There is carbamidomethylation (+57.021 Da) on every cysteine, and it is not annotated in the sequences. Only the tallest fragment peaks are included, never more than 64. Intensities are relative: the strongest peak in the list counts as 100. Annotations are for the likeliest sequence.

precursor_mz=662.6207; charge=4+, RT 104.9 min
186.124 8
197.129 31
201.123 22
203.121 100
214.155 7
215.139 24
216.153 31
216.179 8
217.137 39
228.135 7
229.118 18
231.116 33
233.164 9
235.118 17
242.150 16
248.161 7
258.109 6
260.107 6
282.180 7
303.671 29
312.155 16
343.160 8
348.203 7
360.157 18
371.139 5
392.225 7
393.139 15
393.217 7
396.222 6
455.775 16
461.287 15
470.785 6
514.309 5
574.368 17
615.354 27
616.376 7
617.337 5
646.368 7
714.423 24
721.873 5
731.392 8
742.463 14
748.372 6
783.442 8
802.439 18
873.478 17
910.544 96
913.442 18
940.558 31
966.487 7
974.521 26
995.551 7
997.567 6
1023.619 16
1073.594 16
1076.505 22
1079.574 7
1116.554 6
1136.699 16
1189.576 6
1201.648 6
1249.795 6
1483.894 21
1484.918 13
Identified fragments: y4 514.309; y5 +T 615.354; y6 +V 714.423; y8 +PV 910.544; y8²⁺ 455.775; y9 +I 1023.619; y10 +L 1136.699; y11 +L 1249.795; y13 +PH 1483.894; y13²⁺ 742.463; b2 +MV 231.116; b3 +E 360.157; a2 203.121; int(NDI) 343.160; int(IPH) 348.203; int(YND) 393.139; int(IPHL) 461.287; int(PHLLI) 574.368
Ranked matches:
- MVELSVYNDIPHLLIPVVTNPRK (90%)
Modifications: none; Theoretical neutral mass: 2646.4567 Da; Precursor mass error: -1.1 ppm; Explained intensity: 43%; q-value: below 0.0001; Source protein: DNA translocase FtsK (ftsK, Q8DSX7); Position in protein: 503-525; Taxon: Streptococcus mutans; Observed mass: 2646.454 Da

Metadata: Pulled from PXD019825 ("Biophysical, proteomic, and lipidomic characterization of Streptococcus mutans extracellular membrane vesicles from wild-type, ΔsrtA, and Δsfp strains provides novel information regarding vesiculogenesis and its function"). The sample analysed here came from Streptococcus mutans serotype C. Sample details: material: cytoplasmic membrane; medium: Terleckyj defined medium; genotype: wild type. Protease: trypsin. MS/MS acquired on Q Exactive HF.